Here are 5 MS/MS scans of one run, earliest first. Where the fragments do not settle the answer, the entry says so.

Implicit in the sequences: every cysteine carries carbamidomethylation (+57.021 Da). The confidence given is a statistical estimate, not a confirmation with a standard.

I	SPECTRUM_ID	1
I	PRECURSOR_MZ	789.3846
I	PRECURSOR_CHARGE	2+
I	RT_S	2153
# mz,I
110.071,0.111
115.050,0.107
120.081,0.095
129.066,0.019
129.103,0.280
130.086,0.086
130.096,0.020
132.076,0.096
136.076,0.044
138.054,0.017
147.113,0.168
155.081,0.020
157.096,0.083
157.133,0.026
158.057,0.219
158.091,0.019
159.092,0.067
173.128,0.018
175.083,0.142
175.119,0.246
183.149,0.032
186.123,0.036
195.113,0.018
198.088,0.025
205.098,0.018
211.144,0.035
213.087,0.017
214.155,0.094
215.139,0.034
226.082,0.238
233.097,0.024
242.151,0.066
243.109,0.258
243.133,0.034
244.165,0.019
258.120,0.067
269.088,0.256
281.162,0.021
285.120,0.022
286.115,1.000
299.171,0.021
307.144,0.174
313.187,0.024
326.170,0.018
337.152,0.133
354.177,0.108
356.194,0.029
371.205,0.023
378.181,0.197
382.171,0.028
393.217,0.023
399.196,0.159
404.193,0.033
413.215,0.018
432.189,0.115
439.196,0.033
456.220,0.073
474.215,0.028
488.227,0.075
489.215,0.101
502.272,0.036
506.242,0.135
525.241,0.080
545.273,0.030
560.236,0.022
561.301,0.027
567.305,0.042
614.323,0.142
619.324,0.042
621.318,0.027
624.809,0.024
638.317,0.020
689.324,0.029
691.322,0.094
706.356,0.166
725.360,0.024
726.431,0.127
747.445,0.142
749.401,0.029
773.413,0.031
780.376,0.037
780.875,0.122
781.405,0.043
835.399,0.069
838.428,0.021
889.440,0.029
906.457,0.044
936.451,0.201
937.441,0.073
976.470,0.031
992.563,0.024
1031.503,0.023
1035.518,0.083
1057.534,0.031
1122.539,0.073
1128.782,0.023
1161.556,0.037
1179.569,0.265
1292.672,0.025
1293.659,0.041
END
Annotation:
y1-H2O	129.103
y1-NH3	130.086
y1	147.113
b1	158.057
int QI-CO	214.155
int QI	242.151
a2	258.120
b2-NH3	269.088
b2	286.115
int QIG	299.171
y2	307.144
int LQA	313.187
a3	371.205
y3	378.181
b3-NH3	382.171
b3	399.196
b4-NH3	439.196
b4	456.220
y4-H2O	488.227
y4-NH3	489.215
y4	506.242
b5-H2O	525.241
y5	619.324
y12-NH3 2+	638.317
y6-NH3	689.324
y6	706.356
b7-H2O	725.360
parent-H2O 2+	780.376
parent-NH3 2+	780.875
y7	835.399
y8	936.451
y9	1035.518
y10	1122.539
y11-H2O	1161.556
y11	1179.569
y12	1292.672
Rank 1: [+43.0058]-NQIGSVTESLQACK - weak, 50%; or [+43.0058]-NQIGSVTESIQACK - weak, 50%
Leucine and isoleucine cannot be told apart here.
Observed mass: 1576.755 Da

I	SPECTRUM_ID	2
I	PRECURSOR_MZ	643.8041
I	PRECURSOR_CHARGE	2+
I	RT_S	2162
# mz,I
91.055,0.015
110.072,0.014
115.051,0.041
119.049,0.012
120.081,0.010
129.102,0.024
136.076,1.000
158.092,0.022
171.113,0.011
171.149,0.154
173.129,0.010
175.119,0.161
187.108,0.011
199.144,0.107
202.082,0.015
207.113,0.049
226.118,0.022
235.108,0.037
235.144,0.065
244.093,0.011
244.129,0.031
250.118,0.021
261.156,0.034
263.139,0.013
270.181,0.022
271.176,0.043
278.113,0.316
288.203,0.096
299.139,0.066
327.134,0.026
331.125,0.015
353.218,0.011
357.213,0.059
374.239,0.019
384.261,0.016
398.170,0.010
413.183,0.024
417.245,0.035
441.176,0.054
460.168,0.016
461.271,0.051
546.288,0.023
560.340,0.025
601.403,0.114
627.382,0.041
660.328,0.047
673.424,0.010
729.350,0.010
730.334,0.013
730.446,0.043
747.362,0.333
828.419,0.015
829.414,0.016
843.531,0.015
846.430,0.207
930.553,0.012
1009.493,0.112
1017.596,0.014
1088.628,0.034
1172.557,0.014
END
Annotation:
b1	115.051
immonium Y	136.076
y1-NH3	158.092
y1	175.119
int VS	187.108
int SN	202.082
int YV-CO	235.144
int NE	244.093
a2	250.118
int YV	263.139
y2-NH3	271.176
b2	278.113
y2	288.203
int YY-CO	299.139
int YY	327.134
int SNE	331.125
a3	413.183
y3	417.245
b3	441.176
int SNEE	460.168
y4	546.288
y5	660.328
y6-H2O	729.350
y6-NH3	730.334
y6	747.362
y7-H2O	828.419
y7	846.430
y8	1009.493
y9	1172.557
Rank 1: [+43.0058]-AYYVSNEELR - very strong, 99%
PTMs: carbamylation on the N-terminus; Precursor error: -0.2 ppm; Observed mass: 1285.594 Da
Probably mixed in: VVASSLGLVSLGGK, charge 2, m/z 643.89; its peaks: b2 199.144, y3 261.156, b3 270.181, b4 357.213, y4 374.239, y5 461.271, y6 560.340, y7 673.424, y8 730.446, y9 843.531, y11 1017.596, y12 1088.628

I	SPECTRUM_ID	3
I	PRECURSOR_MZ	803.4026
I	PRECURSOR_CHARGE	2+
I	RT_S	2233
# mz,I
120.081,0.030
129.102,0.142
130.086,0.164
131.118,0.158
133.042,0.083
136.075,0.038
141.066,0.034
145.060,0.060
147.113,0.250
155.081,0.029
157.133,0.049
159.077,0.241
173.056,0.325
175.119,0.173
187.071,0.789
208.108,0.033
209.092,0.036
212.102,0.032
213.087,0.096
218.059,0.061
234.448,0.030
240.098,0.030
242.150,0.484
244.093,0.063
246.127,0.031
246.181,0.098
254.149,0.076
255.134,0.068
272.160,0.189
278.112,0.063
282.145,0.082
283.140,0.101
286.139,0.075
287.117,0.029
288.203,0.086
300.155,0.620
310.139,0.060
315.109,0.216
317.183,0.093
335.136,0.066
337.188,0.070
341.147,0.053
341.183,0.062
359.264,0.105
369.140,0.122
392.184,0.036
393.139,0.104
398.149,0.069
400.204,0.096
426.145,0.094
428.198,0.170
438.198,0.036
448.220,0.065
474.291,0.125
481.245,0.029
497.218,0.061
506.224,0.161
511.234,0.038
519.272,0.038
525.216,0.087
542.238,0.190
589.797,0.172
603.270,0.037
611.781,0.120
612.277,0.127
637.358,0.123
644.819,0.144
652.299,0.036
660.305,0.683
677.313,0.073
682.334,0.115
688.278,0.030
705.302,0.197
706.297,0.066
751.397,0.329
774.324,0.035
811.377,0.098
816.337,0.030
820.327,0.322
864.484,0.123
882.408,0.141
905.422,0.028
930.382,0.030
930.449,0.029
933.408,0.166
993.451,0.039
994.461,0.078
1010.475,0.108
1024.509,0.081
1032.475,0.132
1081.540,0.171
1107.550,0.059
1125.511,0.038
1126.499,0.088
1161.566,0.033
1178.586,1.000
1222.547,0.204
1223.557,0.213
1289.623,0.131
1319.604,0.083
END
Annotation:
y1-H2O	129.102
y1-NH3	130.086
immonium C(cam)	133.042
immonium Y	136.075
y1	147.113
a2	159.077
b2	187.071
y2	246.181
a3	272.160
b3-H2O	282.145
int QPG	283.140
b3	300.155
int PGC	315.109
y3	359.264
int YDL	392.184
int NYD	393.139
int PGCI	428.198
y4	474.291
int INYD	506.224
int PGCIN	542.238
y10 2+	589.797
y5	637.358
y11-H2O 2+	644.819
int PGCINY	705.302
y6	751.397
y7	864.484
y8	1024.509
y9	1081.540
y10-NH3	1161.566
y10	1178.586
y11-NH3	1289.623
Rank 1: DAIQPGCINYDLVK - very strong, 99%
PTMs: only the fixed ones; Precursor error: +2.4 ppm; Observed mass: 1604.791 Da

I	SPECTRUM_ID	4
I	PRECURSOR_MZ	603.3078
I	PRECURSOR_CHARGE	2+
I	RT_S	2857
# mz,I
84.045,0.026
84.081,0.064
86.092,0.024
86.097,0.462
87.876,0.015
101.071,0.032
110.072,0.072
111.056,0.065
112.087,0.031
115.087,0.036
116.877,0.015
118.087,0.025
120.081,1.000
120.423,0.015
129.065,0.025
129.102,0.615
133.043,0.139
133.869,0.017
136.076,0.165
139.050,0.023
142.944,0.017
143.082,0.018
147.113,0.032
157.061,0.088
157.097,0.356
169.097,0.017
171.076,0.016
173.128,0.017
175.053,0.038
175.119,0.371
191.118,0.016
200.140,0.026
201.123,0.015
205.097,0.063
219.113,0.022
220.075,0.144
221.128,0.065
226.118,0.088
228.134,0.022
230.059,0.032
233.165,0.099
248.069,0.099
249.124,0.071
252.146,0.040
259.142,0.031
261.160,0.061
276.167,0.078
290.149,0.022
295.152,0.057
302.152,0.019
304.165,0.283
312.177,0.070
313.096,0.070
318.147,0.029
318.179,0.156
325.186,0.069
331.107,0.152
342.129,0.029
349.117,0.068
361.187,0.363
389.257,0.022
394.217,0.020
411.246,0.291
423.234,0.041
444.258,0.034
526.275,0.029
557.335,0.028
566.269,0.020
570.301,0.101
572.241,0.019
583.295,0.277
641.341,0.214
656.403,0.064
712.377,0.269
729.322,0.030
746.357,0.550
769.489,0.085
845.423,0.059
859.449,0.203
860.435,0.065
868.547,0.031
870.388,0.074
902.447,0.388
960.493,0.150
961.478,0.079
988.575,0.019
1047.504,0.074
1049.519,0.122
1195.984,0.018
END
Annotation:
immonium L/I	86.097
immonium H	110.072
immonium R-NH3	112.087
immonium F	120.081
a1	129.102
immonium Y	136.076
b1	157.097
y1	175.119
int FG	205.097
a2	276.167
y2-NH3	295.152
b2	304.165
y2	312.177
b3	361.187
y3-NH3	394.217
y3	411.246
y4	526.275
y5-NH3	566.269
y5	583.295
y6	746.357
y7	845.423
y8	902.447
y9	1049.519
Rank 1: [+43.0058]-LFGVYGDVHR - very strong, 99%
PTMs: carbamylation on the N-terminus; Precursor error: +1.8 ppm; Observed mass: 1204.601 Da
Probably mixed in: CSTFAAFFTR, charge 2, m/z 604.28; its peaks: b2 248.069, b3 349.117, y3 423.234, y4 570.301, y5 641.341, y6 712.377, y7 859.449, y8 960.493

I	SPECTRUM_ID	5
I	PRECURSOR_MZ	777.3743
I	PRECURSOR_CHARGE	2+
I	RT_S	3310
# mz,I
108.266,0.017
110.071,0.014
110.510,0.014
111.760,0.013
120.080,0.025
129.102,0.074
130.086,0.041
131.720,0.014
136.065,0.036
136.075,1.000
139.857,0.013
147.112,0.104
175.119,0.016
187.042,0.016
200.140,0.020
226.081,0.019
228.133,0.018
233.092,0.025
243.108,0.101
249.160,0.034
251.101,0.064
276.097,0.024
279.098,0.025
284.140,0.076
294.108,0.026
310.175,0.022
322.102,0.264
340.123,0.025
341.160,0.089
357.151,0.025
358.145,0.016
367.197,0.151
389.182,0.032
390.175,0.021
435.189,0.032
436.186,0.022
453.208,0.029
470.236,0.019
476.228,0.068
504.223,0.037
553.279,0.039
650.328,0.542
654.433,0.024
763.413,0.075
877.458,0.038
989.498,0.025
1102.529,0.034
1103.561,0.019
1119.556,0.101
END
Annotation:
y1-H2O	129.102
y1-NH3	130.086
immonium Y	136.075
y1	147.112
int IN-CO	200.140
int IN	228.133
int NQ	243.108
int PW	284.140
a2	294.108
y2	310.175
b2	322.102
int PWG	341.160
int NQN	357.151
y3	367.197
b3	435.189
int INQN	470.236
int PWGY	504.223
y4	553.279
y5	650.328
y6	763.413
y7	877.458
y9-NH3	1102.529
y9	1119.556
Rank 1: [+43.0058]-DYINQNLPWGYK - very strong, 99%
PTMs: carbamylation on the N-terminus; Precursor error: +1.9 ppm; Observed mass: 1552.734 Da

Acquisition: This sample is of Homo sapiens origin. Recorded for this sample: material: lung tissue; clinical group: lung squamous cell carcinoma tumor; method: label-free LC-MS/MS, Q Exactive, basic reversed-phase fractionation; fraction: bRPLC fraction 01. Precursor fragmentation: HCD.